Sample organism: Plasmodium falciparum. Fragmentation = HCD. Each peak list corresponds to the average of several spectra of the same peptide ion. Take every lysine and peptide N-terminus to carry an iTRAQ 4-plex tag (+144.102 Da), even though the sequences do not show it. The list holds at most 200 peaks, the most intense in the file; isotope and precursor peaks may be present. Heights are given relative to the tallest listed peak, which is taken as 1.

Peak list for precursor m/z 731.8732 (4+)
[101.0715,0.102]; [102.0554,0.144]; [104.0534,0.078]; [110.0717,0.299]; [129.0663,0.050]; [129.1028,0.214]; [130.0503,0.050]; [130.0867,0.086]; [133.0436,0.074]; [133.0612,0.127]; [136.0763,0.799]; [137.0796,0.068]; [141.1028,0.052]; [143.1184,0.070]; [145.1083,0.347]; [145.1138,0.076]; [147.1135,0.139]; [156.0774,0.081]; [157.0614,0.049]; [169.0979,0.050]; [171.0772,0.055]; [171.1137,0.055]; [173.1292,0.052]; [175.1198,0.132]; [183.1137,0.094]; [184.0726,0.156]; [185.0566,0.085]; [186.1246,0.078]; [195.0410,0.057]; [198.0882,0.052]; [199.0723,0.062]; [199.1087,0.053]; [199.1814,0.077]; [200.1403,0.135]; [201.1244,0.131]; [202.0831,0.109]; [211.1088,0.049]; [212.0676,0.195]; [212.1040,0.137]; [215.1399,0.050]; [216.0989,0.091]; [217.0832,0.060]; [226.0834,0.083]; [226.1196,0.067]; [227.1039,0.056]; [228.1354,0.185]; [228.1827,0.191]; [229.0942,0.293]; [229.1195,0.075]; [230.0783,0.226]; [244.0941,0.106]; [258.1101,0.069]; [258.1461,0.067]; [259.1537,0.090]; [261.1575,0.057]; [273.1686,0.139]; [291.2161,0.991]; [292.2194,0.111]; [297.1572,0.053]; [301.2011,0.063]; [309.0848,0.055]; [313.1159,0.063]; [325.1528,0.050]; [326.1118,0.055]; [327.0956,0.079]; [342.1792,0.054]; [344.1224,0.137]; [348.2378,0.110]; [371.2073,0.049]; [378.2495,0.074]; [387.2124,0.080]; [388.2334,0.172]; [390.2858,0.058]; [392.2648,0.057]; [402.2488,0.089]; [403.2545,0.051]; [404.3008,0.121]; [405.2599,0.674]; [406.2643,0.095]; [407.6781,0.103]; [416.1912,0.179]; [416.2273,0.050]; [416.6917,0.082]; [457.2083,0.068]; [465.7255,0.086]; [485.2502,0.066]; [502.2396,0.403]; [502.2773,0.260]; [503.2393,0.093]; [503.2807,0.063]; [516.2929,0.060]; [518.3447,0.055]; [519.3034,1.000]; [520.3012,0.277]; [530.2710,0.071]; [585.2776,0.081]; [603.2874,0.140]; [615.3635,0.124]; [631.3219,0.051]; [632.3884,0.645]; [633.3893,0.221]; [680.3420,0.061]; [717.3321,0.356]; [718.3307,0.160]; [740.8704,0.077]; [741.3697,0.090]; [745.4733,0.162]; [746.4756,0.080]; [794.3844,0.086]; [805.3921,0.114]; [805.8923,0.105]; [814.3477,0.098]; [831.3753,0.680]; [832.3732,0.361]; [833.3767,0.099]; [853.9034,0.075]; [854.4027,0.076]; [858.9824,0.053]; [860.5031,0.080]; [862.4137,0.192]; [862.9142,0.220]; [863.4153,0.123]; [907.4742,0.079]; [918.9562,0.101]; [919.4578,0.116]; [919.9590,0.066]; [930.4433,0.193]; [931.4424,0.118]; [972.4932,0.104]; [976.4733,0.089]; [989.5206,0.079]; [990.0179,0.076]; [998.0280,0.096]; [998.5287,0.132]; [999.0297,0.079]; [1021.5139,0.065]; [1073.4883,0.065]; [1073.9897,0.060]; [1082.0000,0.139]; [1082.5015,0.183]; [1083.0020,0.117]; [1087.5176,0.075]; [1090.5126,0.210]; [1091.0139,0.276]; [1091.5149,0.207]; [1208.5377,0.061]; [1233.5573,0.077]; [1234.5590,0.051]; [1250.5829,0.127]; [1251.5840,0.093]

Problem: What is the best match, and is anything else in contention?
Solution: QNDTNNVYDKENLNNDLLNNK
Estimated probability: 99%

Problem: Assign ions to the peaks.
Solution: 291.22 y_1, 405.26 y_2, 519.30 y_3, 632.39 y_4, 745.47 y_5, 860.50 y_6, 858.98 y_12^2, 998.03 y_14^2, 273.17 b_1, 387.21 b_2, 502.24 b_3, 603.29 b_4, 717.33 b_5, 831.38 b_6, 930.44 b_7, 1208.54 b_9, 740.87 b_10^2, 805.39 b_11^2, 862.41 b_12^2, 918.96 b_13^2, 1090.51 b_16^2, 388.23 y_2-NH3, 502.28 y_3-NH3, 615.36 y_4-NH3, 989.52 y_14-NH3^2, 585.28 b_4-H2O, 814.35 b_6-NH3, 853.90 b_12-NH3^2, 1082.00 b_16-NH3^2, 198.09 TN-H2O internal, 199.07 DT-H2O internal, 200.14 NL-CO internal, 201.12 DL-CO internal, 202.08 ND-CO internal, 216.10 TN internal, 217.08 DT internal, 226.08 EN-H2O internal, 228.14 NL internal, 229.09 NN internal, 229.12 DL internal, 230.08 ND internal, 244.09 EN internal, 342.18 NLN internal, 344.12 NND internal, 402.25 KE internal, 457.21 LNND internal, 516.29 KEN internal, 631.32 DKEN internal, 680.34 YDKE internal, 101.07 imm Q, 102.06 imm E, 136.08 imm Y, 145.11 intact tag, 137.08 imm Y+i, 292.22 y_1+i, 403.25 KE internal+i, 406.26 y_2+i, 503.24 b_3+i, 503.28 y_3-NH3+i, 520.30 y_3+i, 633.39 y_4+i, 718.33 b_5+i, 741.37 b_10^2+i, 746.48 y_5+i, 805.89 b_11^2+i, 832.37 b_6+i, 833.38 b_6+2i, 854.40 b_12-NH3^2+i, 862.91 b_12^2+i, 863.42 b_12^2+2i, 919.46 b_13^2+i, 919.96 b_13^2+2i, 931.44 b_7+i, 990.02 y_14-NH3^2+i, 998.53 y_14^2+i, 999.03 y_14^2+2i, 1082.50 b_16-NH3^2+i, 1083.00 b_16-NH3^2+2i, 1091.01 b_16^2+i, 1091.51 b_16^2+2i

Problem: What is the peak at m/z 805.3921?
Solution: At m/z 805.3921 the ion is b_11^2, which denotes the first 11 residues (QNDTNNVYDKE), charge 2+.

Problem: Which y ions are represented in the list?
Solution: y1, y2, y3, y4, y5, y6, y12 and y14.

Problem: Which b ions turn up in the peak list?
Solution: b1, b2, b3, b4, b5, b6, b7, b9, b10, b11, b12, b13 and b16.